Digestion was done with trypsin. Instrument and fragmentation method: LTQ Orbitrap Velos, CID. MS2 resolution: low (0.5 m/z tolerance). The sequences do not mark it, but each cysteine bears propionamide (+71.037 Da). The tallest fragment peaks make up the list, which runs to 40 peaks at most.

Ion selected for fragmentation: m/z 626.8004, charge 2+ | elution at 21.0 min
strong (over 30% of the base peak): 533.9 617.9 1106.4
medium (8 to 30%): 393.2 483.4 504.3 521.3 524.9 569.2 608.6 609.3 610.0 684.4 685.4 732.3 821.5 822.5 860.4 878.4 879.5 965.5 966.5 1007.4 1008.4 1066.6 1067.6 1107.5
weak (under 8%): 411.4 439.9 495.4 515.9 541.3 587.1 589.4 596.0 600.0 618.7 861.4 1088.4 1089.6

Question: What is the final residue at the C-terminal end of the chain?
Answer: That is lysine (K).

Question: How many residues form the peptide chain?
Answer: Length: 11 residues.

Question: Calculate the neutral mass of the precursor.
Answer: Applying (m/z − 1.00728) × 2 yields 1251.586 Da.

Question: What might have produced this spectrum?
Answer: GETSGHYQFVK - 99%

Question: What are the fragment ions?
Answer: y3 at 393.2, y6++ at 411.4, y7++ at 439.9, y8++ at 483.4, y4-NH3 or b9++ at 504.3, y4 at 521.3, y9-H2O++ at 524.9, y9++ at 533.9, a6 at 541.3, b6 at 569.2, y10-H2O++ at 589.4, precursor-H2O++ at 617.9, y5 at 684.4, y5 M+1 at 685.4, b7 at 732.3, y6 at 821.5, y6 M+1 at 822.5, b8 at 860.4, y7 at 878.4, y7 M+1 at 879.5, y8 at 965.5, y8 M+1 at 966.5, b9 at 1007.4, b9 M+1 at 1008.4, y9 at 1066.6, y9 M+1 at 1067.6, b10-H2O at 1088.4, b10-NH3 at 1089.6, b10 at 1106.4, b10 M+1 at 1107.5

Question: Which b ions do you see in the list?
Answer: b6, b7, b8, b9 and b10.

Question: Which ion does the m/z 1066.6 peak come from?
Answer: The ion y9 gives the peak at m/z 1066.6; it corresponds to the last 9 residues (TSGHYQFVK), charge 1+.